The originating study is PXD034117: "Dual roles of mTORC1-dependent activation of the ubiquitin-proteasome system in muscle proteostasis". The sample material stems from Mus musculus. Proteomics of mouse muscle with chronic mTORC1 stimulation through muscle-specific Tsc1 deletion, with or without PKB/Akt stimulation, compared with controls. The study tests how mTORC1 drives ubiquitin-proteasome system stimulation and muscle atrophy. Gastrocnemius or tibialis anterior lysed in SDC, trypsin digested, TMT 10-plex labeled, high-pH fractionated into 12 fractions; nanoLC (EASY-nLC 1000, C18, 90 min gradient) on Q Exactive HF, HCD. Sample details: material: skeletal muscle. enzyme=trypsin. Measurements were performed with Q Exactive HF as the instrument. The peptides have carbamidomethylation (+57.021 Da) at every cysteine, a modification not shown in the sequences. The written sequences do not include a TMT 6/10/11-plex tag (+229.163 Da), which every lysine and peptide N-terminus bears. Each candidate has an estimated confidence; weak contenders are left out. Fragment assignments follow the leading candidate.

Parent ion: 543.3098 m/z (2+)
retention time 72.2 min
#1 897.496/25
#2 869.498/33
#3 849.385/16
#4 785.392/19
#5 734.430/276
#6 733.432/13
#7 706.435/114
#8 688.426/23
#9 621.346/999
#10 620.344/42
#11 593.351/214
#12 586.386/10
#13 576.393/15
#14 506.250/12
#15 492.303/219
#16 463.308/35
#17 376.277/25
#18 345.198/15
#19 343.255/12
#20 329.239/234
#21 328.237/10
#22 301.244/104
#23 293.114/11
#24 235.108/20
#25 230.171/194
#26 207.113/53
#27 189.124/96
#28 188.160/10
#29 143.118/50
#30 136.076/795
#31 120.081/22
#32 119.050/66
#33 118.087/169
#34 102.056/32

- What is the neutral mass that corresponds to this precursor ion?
  1084.605 Da; that is (m/z − 1.00728) times 2.

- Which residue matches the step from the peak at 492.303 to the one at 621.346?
  Peak-to-peak difference 129.043; matches glutamate (E), residue mass 129.043.

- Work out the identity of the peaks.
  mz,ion
118.087,y1 +V
189.124,y2 +A
329.239,b1 +V
492.303,b2 +Y
621.346,b3 +E
734.430,b4 +L
897.496,b5 +Y
301.244,a1
593.351,a3
706.435,a4
869.498,a5
207.113,YA-CO internal
235.108,YA internal
293.114,YE internal
102.056,immonium E
136.076,immonium Y
230.171,tag ion

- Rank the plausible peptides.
  1) VYELYAV: high

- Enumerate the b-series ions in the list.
  b1, b2, b3, b4 and b5.

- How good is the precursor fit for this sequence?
  Theoretical m/z = 543.3077, thus error = +4.0 ppm.